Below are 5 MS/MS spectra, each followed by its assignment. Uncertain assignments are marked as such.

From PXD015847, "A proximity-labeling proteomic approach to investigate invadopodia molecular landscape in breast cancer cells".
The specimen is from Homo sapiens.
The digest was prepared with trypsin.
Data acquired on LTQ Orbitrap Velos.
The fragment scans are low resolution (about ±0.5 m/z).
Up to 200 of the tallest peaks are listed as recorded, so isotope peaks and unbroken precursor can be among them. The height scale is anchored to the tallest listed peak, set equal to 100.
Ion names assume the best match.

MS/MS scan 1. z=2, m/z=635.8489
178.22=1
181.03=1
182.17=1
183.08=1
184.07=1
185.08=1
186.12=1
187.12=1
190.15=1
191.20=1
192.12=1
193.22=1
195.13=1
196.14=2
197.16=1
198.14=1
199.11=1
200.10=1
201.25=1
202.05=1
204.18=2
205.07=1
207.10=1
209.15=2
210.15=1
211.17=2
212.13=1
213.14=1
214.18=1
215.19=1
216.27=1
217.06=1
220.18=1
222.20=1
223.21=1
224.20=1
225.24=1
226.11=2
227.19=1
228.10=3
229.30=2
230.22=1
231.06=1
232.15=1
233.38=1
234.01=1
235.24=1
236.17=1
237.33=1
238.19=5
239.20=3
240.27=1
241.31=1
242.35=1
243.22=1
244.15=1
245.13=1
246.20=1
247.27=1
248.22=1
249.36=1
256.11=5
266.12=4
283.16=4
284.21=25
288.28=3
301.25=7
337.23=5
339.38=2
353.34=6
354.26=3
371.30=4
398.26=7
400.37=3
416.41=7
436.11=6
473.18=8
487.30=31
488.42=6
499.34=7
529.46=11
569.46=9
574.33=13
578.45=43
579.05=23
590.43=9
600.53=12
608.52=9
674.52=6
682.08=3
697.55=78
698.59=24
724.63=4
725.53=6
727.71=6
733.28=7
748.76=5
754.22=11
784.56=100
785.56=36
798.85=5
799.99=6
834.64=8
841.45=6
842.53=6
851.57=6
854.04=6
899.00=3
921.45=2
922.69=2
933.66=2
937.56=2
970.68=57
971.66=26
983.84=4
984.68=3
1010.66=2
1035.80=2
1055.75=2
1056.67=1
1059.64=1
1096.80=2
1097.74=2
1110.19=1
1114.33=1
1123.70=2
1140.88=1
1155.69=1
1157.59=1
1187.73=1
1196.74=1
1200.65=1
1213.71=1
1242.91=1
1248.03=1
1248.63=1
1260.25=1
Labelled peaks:
* 784.56 = y(7)
* 697.55 = y(6)
* 970.68 = y(8)
* 578.45 = y(9)++
* 785.56 = y(7) isotope
* 487.30 = b(3)
* 971.66 = y(8) isotope
* 284.21 = b(2)-NH3
* 698.59 = y(6) isotope
* 574.33 = b(4)
* 600.53 = y(5)
* 529.46 = y(4)
* 569.46 = y(9)-H2O++
* 416.41 = y(3)
* 398.26 = y(3)-H2O
* 301.25 = b(2)
* 488.42 = b(3) isotope
* 725.53 = b(6)-NH3
* 283.16 = b(2)-H2O
* 288.28 = y(2)
* 1096.80 = b(9)
* 1097.74 = b(9) isotope
Best match: DK[+57.0215]WSPALQIR - tentative, 55% or [+57.0215]-DKWSPALQIR - speculative, 15% or D[+57.0215]KWSPALQIR - speculative, 5%
Measured neutral mass: 1269.683 Da

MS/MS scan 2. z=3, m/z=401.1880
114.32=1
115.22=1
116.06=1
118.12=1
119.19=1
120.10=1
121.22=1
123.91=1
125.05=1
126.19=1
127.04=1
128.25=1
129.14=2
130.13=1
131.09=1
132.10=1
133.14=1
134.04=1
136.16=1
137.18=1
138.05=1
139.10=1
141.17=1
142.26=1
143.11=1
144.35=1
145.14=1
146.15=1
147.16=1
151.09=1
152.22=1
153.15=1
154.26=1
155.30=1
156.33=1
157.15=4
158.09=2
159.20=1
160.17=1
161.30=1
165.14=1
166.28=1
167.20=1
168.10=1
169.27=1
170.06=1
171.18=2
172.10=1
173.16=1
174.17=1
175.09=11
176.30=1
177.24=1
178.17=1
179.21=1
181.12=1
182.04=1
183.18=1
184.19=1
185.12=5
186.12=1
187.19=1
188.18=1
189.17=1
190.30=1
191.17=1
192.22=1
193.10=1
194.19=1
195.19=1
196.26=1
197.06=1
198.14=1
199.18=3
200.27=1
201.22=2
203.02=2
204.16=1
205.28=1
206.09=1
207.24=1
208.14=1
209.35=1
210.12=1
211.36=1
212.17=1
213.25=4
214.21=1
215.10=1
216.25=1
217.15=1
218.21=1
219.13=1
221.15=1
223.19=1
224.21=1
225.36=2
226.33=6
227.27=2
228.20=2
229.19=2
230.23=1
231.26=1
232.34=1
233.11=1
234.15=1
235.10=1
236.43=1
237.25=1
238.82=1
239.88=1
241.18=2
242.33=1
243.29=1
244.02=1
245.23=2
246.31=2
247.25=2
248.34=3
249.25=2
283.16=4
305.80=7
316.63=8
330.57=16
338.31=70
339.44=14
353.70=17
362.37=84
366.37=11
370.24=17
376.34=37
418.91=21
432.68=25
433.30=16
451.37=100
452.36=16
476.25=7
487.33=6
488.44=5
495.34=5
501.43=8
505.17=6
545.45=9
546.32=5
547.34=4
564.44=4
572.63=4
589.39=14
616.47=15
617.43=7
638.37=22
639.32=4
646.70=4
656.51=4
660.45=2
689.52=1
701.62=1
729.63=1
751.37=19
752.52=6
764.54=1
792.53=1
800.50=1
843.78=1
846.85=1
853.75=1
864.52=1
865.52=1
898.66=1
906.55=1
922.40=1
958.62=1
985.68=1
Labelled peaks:
* 451.37 = b(4)
* 353.70 = b(7)++
* 452.36 = b(4) isotope
* 433.30 = b(4)-H2O
* 495.34 = y(4)
* 248.34 = y(4)++
* 129.14 = y(1)-H2O
Best match: FTDSAIAM[+15.9949]NSK picked at isotope +1 - tentative, 55% or FTDSAIAM[+15.9949]N[+0.9840]SK - speculative, 10%
Measured neutral mass: 1200.542 Da (M+1 peak)

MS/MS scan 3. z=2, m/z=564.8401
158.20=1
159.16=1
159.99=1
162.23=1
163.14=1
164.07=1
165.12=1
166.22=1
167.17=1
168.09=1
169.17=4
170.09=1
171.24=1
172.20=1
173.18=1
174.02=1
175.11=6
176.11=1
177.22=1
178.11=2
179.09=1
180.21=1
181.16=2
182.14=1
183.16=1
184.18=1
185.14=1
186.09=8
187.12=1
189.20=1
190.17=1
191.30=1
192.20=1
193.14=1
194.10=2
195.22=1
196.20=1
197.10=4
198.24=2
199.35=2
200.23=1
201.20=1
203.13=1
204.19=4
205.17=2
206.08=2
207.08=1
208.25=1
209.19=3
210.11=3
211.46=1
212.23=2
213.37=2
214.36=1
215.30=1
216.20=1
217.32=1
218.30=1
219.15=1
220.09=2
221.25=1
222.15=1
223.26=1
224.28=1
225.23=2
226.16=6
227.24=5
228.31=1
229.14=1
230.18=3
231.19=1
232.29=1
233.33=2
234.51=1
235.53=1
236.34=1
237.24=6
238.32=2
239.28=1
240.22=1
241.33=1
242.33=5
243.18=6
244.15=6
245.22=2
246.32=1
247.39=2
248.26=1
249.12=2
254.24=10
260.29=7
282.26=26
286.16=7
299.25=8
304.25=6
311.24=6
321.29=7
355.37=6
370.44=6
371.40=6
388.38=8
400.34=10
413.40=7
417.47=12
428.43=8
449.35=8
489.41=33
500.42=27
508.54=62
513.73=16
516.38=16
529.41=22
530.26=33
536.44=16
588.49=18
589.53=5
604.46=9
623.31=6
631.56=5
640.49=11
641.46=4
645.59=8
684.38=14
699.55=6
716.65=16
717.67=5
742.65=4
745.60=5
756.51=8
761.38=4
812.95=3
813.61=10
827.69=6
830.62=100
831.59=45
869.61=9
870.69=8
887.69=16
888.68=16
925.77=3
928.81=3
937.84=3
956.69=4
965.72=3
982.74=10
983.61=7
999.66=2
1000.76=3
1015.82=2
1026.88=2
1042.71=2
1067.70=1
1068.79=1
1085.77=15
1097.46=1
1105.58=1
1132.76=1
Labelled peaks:
* 830.62 = y(7)
* 508.54 = y(8)++
* 831.59 = y(7) isotope
* 489.41 = y(4)
* 282.26 = b(2)-NH3
* 588.49 = y(5)
* 716.65 = y(6)
* 640.49 = b(5)
* 813.61 = y(7)-NH3
* 982.74 = b(8)
* 869.61 = b(7)
* 388.38 = y(3)
* 299.25 = b(2)
* 983.61 = b(8) isotope
* 413.40 = b(3)
* 260.29 = y(2)
* 699.55 = y(6)-NH3
* 370.44 = y(3)-H2O
* 243.18 = y(2)-NH3
* 717.67 = y(6) isotope
* 589.53 = y(5) isotope
* 242.33 = y(2)-H2O
* 641.46 = b(5) isotope
* 965.72 = b(8)-NH3
Best match: LK[+57.0215]NQVTQLK - fair, 65% or [+57.0215]-LKNQVTQLK - speculative, 5%
Measured neutral mass: 1127.666 Da

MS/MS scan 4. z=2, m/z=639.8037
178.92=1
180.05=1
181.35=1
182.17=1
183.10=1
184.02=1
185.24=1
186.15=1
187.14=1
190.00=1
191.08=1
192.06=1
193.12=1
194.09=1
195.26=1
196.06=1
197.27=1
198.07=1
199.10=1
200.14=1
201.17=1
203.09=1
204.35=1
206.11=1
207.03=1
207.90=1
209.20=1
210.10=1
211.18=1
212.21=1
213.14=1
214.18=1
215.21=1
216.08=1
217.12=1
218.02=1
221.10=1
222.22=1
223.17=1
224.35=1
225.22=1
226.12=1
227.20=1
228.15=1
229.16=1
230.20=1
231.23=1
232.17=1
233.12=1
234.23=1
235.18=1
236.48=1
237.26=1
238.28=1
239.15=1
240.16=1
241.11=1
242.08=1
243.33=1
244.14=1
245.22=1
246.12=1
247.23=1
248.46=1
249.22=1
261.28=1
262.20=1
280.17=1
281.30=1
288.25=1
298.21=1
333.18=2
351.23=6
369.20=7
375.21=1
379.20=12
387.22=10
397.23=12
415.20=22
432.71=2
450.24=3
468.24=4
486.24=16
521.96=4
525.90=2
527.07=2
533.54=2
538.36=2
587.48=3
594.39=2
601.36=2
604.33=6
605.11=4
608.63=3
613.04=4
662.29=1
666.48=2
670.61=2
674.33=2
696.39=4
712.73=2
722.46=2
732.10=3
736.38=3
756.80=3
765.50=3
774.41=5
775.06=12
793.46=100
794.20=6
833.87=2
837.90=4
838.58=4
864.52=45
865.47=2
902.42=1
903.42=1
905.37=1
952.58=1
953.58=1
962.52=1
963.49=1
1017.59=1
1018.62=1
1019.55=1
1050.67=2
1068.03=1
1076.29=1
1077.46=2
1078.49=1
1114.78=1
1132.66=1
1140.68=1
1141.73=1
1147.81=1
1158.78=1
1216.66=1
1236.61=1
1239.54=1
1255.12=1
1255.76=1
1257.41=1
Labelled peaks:
* 793.46 = y(7)
* 864.52 = y(8)
* 415.20 = b(3)
* 486.24 = b(4)
* 397.23 = b(3)-H2O
* 387.22 = a(3)
* 468.24 = b(4)-H2O
* 696.39 = y(6)
* 538.36 = y(4)
* 525.90 = y(9)++
* 865.47 = y(8) isotope
Best match: [+42.0106]-EGWAPASYIDK - good, 85%
Protein match: SH3 and PX domain-containing protein 2A (SH3PXD2A, Q5TCZ1); Measured neutral mass: 1277.593 Da

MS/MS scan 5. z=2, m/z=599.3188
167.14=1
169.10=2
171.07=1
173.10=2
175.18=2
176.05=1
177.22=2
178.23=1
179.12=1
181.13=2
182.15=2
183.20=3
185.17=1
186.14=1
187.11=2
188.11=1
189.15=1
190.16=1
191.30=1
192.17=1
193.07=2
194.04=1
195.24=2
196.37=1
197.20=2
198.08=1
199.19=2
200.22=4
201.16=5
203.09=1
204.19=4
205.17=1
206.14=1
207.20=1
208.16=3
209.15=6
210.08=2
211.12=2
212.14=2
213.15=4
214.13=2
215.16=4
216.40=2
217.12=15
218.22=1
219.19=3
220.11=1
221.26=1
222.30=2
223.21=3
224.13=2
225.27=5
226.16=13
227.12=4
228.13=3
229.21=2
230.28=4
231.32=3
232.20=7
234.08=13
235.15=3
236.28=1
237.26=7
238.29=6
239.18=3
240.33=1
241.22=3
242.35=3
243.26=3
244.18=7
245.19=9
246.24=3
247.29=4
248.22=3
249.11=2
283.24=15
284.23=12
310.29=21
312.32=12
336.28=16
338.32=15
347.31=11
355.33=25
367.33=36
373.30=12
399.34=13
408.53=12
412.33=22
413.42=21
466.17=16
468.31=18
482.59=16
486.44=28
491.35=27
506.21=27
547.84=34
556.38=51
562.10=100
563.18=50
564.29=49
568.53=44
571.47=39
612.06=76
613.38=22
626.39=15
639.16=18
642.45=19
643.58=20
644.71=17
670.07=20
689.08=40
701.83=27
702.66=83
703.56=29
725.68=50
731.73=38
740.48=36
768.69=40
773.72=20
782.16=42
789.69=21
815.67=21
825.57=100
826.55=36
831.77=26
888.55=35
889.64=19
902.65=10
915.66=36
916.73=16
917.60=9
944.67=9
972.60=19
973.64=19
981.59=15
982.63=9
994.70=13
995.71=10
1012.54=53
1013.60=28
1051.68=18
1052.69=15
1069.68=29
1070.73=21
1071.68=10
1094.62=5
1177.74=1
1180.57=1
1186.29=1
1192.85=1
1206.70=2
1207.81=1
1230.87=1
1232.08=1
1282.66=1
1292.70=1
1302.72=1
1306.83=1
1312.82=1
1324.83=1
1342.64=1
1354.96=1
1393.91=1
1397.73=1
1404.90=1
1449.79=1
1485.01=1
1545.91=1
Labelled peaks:
* 825.57 = y(6)
* 556.38 = y(4)
* 826.55 = y(6) isotope
* 888.55 = b(7)
* 1069.68 = y(8)
* 355.33 = b(3)-H2O
* 310.29 = y(2)
* 1070.73 = y(8) isotope
* 972.60 = y(7)
* 642.45 = b(5)
* 889.64 = b(7) isotope
* 1051.68 = b(8)
* 1052.69 = b(8) isotope
* 226.16 = b(2)
* 373.30 = b(3)
* 209.15 = b(2)-NH3
* 208.16 = b(2)-H2O
Best match: KPFPD[+57.0215]FVYK - fair, 65%
Measured neutral mass: 1196.623 Da